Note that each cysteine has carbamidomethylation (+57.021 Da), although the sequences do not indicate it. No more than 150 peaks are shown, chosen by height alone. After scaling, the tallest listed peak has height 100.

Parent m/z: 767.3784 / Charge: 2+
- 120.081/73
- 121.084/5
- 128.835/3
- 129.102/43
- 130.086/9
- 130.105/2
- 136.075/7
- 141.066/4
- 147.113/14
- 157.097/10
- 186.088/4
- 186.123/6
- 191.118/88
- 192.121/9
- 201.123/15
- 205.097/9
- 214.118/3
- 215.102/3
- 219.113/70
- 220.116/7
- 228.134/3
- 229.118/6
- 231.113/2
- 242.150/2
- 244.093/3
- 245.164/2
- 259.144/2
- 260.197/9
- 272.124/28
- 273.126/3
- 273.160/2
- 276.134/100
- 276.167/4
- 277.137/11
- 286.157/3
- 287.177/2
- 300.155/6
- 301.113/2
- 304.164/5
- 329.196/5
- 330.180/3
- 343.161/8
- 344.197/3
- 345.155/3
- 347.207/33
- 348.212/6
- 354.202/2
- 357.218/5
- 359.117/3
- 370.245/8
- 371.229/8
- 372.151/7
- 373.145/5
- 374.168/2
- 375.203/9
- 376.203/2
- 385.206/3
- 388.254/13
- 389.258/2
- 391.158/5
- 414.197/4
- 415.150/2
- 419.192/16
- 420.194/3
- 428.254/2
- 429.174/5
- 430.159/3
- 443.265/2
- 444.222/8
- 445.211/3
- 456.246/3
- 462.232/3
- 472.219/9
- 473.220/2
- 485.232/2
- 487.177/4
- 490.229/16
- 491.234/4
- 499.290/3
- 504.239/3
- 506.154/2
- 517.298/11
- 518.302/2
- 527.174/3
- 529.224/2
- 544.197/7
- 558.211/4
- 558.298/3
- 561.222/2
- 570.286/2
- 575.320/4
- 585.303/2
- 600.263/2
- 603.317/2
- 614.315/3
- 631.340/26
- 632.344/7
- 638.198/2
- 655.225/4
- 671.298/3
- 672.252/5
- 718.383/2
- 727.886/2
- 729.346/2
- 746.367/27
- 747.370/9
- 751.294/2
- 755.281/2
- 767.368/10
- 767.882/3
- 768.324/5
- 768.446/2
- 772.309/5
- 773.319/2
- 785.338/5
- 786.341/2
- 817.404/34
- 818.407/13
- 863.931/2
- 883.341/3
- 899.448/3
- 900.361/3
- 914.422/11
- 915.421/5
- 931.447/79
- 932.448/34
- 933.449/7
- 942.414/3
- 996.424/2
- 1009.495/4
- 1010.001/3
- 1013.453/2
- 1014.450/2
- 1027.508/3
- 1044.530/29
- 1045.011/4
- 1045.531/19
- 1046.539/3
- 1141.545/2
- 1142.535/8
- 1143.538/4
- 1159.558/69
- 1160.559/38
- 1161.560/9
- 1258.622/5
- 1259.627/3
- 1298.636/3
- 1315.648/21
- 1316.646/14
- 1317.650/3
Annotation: 276.13 = b3 | 191.12 = a2 | 931.45 = y8 | 120.08 = imm F | 219.11 = b2 | 1159.56 = y10 | 129.10 = y1-H2O | 1160.56 = y10 isotope | 817.40 = y7 | 932.45 = y8 isotope | 347.21 = a4 | 1044.53 = y9 | 272.12 = int(GVD) | 746.37 = y6 | 631.34 = y5 | 1315.65 = y12 | 1045.53 = y9 isotope | 419.19 = int(FGVD) | 490.23 = b5 | 201.12 = int(DI-CO) | 147.11 = y1 | 1316.65 = y12 isotope | 818.41 = y7 isotope | 388.25 = y3 | 277.14 = b3 isotope | 914.42 = y8-NH3 | 517.30 = y4 | 157.10 = int(GV) | 130.09 = y1-NH3 | 375.20 = b4 | 260.20 = y2 | 747.37 = y6 isotope | 472.22 = b5-H2O | 1161.56 = y10 2nd isotope | 192.12 = a2 isotope | 205.10 = int(FG) | 371.23 = y3-NH3 | 1142.54 = y10-NH3 | 343.16 = int(DIN) | 370.25 = y3-H2O | 632.34 = y5 isotope | 220.12 = b2 isotope | 372.15 = int(NEQ) | 933.45 = y8 2nd isotope | 348.21 = a4 isotope | 229.12 = int(DI) | 1258.62 = y11 | 915.42 = y8-NH3 isotope | 304.16 = int(FGV) | 121.08 = imm F isotope | 575.32 = a6 | 414.20 = int(DINA) | 1143.54 = y10-NH3 isotope | 487.18 = int(DNEQ) | 491.23 = b5 isotope | 186.09 = int(NA) | 1046.54 = y9 2nd isotope | 1317.65 = y12 2nd isotope | 499.29 = y4-H2O | 228.13 = int(IN) | 614.32 = y5-NH3 | 215.10 = int(VD) | 1027.51 = y9-NH3 | 385.21 = int(GVDI) | 244.09 = int(NE) | 1259.63 = y11 isotope | 462.23 = a5 | 420.19 = int(FGVD) isotope | 273.13 = int(GVD) isotope | 359.12 = int(DNE) | 430.16 = int(ADNE) | 729.35 = y6-NH3 | 603.32 = b6 | 301.11 = int(NAD) | 585.30 = b6-H2O | 518.30 = y4 isotope | 485.23 = int(NEQI) | 389.26 = y3 isotope | 473.22 = b5-H2O isotope | 1141.55 = y10-H2O | 130.11 = y1-H2O isotope | 376.20 = b4 isotope | 242.15 = int(QI)
Likeliest peptide: AFGVDINADNEQIK (confident)
Calculated mass: 1532.7471 Da; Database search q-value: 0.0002; Neutral mass: 1532.742 Da

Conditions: The biological source of the sample is Segatella baroniae B14. Experimental condition: strain: B14; material: cells; medium: M2-B. Peptides were produced with trypsin as the protease. For these measurements the instrument was Q Exactive HF and fragmentation was done by HCD.